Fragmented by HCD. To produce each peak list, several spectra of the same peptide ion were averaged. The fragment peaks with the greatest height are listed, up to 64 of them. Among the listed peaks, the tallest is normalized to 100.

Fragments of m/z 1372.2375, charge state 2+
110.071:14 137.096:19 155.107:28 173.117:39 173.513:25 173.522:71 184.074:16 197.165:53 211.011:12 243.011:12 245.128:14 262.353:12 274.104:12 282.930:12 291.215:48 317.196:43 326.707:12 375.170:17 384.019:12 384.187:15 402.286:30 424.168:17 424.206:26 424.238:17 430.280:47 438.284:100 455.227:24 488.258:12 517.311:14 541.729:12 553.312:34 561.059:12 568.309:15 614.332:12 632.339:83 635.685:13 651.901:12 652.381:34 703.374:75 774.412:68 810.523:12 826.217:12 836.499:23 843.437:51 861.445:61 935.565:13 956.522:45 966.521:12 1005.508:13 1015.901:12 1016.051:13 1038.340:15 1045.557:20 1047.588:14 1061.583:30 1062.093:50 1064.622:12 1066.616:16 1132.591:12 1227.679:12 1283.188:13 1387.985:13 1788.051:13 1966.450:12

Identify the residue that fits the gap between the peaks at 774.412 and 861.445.
Here the gap is 87.033, a match for serine (S) with its residue mass of 87.032.

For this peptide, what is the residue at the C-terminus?
K (lysine).

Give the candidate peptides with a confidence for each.
  (itraq4)-TAISDAASIASLMTTTEVAIVDFK(itraq4): 99%

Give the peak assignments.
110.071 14 none
137.096 19 none
155.107 28 none
173.117 39 none
173.513 25 none
173.522 71 none
184.074 16 none
197.165 53 none
211.011 12 none
243.011 12 none
245.128 14 int. LM
262.353 12 none
274.104 12 int. SDA
282.930 12 none
291.215 48 y1
317.196 43 b2
326.707 12 none
375.170 17 none
384.019 12 none
384.187 15 none
402.286 30 a3
424.168 17 none
424.206 26 none
424.238 17 none
430.280 47 b3
438.284 100 y2
455.227 24 none
488.258 12 none
517.311 14 b4
541.729 12 none
553.312 34 y3
561.059 12 none
568.309 15 none
614.332 12 b5-H2O
632.339 83 b5
635.685 13 none
651.901 12 none
652.381 34 y4
703.374 75 b6
774.412 68 b7
810.523 12 none
826.217 12 none
836.499 23 y6
843.437 51 b8-H2O
861.445 61 b8
935.565 13 y7
956.522 45 b9-H2O
966.521 12 none
1005.508 13 none
1015.901 12 none
1016.051 13 none
1038.340 15 none
1045.557 20 b10
1047.588 14 y8-NH3
1061.583 30 none
1062.093 50 none
1064.622 12 y8
1066.616 16 none
1132.591 12 b11
1227.679 12 b12-H2O
1283.188 13 none
1387.985 13 none
1788.051 13 none
1966.450 12 none